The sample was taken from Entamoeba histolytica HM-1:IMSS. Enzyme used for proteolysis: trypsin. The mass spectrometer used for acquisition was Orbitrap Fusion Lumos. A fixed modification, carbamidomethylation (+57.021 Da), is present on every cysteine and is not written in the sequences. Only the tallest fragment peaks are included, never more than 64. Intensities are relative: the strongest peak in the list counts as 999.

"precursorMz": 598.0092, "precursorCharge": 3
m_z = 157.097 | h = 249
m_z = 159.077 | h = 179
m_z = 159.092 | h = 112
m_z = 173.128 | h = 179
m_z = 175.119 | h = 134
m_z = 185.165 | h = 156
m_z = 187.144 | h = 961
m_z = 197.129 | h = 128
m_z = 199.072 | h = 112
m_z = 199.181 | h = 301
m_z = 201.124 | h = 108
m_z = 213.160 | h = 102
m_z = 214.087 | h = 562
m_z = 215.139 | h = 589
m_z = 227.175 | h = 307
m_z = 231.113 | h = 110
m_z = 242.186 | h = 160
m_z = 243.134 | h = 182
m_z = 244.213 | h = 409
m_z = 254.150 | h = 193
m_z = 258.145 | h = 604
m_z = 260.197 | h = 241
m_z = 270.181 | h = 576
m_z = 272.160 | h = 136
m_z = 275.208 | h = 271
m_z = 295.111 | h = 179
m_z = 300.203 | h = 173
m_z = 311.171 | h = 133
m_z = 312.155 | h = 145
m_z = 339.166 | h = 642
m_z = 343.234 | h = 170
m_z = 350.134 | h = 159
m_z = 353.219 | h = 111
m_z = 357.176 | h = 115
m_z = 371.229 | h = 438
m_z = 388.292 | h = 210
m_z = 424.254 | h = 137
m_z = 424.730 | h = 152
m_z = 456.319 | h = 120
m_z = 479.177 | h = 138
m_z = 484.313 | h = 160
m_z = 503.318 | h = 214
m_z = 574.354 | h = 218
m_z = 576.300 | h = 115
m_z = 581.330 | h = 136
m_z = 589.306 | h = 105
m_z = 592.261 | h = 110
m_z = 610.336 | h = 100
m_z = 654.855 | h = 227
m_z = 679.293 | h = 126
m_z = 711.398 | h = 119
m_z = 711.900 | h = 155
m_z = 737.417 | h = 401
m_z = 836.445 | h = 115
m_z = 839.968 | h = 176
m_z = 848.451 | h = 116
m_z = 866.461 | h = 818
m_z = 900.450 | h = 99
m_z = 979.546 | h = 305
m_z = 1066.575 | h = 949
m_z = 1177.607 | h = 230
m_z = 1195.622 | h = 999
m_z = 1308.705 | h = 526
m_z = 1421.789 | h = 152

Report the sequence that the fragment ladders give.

The precursor appears at m/z 598.0092 with charge 3+; its neutral mass is 1791.006 Da.

y ladder, starting at 19.018 for water plus a proton, read from the C-terminus:
y2 275.208: +256.190 = possibly K + K
y3 388.292: +113.084 = L/I
y4 503.318: +115.026 = D
y5 574.354: +71.036 = A
y6 737.417: +163.063 = Y
y7 866.461: +129.044 = E
y8 979.546: +113.085 = L/I
y9 1066.575: +87.029 = S
y10 1195.622: +129.047 = E
y11 1308.705: +113.083 = L/I
y12 1421.789: +113.084 = L/I
Mass difference, last y ion to MH+: 370.22 = an unread stretch

b ladder, read from the N-terminal end, beginning with a proton (1.007):
b2 215.139: +214.132 = perhaps L/I + T (order unknown)
b3 272.160: +57.021 = G
b4 371.229: +99.069 = V
b5 484.313: +113.084 = L/I

So far the sequence reads [gap 214.132]GVLLESLEYADL[gap 256.190], with masses in place of the unread parts. L is written for L/I.

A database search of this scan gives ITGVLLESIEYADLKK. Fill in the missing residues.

214.132: IT, 214.132 by calculation
256.190: KK, 256.190 by calculation
Whole peptide: calculated 1791.003 Da, measured 1791.006.

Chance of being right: 99%
Fragment annotation:
ion	m/z
y2	275.21
y3	388.29
y4	503.32
y5	574.35
y6	737.42
y7	866.46
y8	979.55
y9	1066.58
y10	1195.62
y11	1308.71
y11^2+	654.86
y12	1421.79
y12^2+	711.40
y15^2+	839.97
b2	215.14
b3	272.16
b4	371.23
b5	484.31
y7-H2O	848.45
y7-H2O^2+	424.73
y10-H2O	1177.61
y10-H2O^2+	589.31
b2-H2O	197.13
b3-H2O	254.15
b4-H2O	353.22
a2	187.14
a4	343.23
a5	456.32
internal GV	157.10
internal TG	159.08
internal SI-CO	173.13
internal VL-CO	185.17
internal LL-CO	199.18
internal SI	201.12
internal VL	213.16
internal LL	227.18
internal LK	242.19
internal LE	243.13
internal TGV	258.15
internal GVL	270.18
internal YAD	350.13
internal EYAD	479.18
y12^2+ 13C	711.90